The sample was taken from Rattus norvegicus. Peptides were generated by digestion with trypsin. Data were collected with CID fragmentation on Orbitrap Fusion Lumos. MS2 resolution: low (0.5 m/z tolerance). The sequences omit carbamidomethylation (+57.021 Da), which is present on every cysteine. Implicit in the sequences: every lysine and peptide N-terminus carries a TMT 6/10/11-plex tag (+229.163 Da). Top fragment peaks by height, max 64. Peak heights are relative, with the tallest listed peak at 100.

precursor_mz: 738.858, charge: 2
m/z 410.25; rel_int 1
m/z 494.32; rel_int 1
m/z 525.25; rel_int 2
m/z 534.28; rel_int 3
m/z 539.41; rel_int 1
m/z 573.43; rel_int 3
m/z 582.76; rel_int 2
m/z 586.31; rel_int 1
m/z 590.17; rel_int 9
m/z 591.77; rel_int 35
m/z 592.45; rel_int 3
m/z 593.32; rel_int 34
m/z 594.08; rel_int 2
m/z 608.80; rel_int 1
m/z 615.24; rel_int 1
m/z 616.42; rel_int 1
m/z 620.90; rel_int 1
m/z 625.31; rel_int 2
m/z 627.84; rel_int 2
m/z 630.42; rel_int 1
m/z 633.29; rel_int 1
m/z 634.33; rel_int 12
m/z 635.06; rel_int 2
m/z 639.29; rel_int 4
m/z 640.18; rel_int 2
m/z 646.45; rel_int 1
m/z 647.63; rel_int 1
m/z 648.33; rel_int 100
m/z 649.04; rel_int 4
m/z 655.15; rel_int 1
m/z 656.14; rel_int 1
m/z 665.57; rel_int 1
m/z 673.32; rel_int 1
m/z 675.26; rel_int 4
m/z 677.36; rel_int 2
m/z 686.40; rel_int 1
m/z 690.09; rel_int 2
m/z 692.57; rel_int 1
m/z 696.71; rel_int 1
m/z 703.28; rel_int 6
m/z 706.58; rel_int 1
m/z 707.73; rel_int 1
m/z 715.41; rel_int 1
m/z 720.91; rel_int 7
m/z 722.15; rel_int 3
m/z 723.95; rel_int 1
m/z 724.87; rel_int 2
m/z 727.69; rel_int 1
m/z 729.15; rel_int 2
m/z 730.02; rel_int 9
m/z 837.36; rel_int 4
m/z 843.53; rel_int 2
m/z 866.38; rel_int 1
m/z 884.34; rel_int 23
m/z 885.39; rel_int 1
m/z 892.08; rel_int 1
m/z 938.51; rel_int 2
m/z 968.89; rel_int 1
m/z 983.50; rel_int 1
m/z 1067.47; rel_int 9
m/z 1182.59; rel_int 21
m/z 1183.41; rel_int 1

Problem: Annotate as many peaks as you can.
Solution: 884.34 [y7]; 593.32 [b3 +TYV]; 837.36 [b5 +PM[Oxidation]]; 1067.47 [b7 +TE]; 1182.59 [b8 +D]; 730.02 [precursor-H2O++]; 885.39 [y7 iso1]; 1183.41 [b8 iso1]

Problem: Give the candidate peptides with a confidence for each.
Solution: TYVPM[Oxidation]TEDIY (0.95)

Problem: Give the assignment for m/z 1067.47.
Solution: For m/z 1067.47, the assignment is b7: the first 7 residues (TYVPMTE), charge 1+.

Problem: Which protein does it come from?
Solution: Long-chain fatty acid transport protein 2 (Slc27a2, P97524), residues 601 to 610; number of other genes with the same peptide: 1.

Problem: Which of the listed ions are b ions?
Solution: b3, b5, b7 and b8.